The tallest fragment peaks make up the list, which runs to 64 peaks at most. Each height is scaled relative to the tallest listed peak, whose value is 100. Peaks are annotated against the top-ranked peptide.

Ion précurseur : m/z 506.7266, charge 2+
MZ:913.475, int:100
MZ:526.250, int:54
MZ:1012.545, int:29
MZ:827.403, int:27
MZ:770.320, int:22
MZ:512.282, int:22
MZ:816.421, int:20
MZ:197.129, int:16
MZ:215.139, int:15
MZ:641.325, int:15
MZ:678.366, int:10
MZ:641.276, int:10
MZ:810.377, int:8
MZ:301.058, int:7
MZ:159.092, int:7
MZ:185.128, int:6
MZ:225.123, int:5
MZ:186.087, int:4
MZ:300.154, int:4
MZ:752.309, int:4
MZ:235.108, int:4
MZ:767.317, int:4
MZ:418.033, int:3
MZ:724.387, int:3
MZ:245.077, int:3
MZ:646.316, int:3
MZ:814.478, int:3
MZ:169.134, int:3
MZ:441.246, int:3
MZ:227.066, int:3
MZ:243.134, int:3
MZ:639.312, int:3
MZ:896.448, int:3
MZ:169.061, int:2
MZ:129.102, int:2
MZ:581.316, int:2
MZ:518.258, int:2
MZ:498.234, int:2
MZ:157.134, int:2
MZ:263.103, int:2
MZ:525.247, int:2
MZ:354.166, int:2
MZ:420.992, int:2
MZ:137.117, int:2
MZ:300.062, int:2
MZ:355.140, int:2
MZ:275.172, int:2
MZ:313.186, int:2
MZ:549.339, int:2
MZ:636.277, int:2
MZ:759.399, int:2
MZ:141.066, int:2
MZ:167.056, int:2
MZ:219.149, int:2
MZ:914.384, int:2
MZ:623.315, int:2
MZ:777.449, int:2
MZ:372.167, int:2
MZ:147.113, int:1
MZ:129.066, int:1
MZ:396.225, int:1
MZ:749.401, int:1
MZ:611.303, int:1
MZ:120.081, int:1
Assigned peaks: [(526.250, "y4"), (770.320, "y6"), (215.139, "a2"), (641.276, "y5"), (185.128, "y1"), (225.123, "b2-H2O"), (300.154, "y2"), (752.309, "y6-H2O"), (243.134, "b2"), (354.166, "b3-H2O")]
Peptide call: EIEDPEDR[Label:13C(6)15N(4)], very strong, 99%
Elemental formula: C34[13C]6H63N7[15N]4O19; Explained intensity: 26%; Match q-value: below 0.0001; Source protein: Calnexin (CANX, P27824); Protein positions: 275-282

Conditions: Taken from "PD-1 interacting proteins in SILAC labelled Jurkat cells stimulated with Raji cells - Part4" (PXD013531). Sampled organism(s): Homo sapiens. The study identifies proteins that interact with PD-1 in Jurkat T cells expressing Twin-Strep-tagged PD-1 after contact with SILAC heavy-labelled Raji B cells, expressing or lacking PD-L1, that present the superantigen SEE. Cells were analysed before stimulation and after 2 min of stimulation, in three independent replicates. Conditions of this sample: strain: Jurkat T cells with heavy-labelled Raji B cells; material: PD-1-OST affinity-purified complexes from cell lysate; extract: Strep-Tactin affinity purification. Digestion protease: trypsin. Acquisition instrument: Orbitrap Fusion Lumos. Processing: isotope clusters collapsed and converted to charge 1; other peaks left as measured.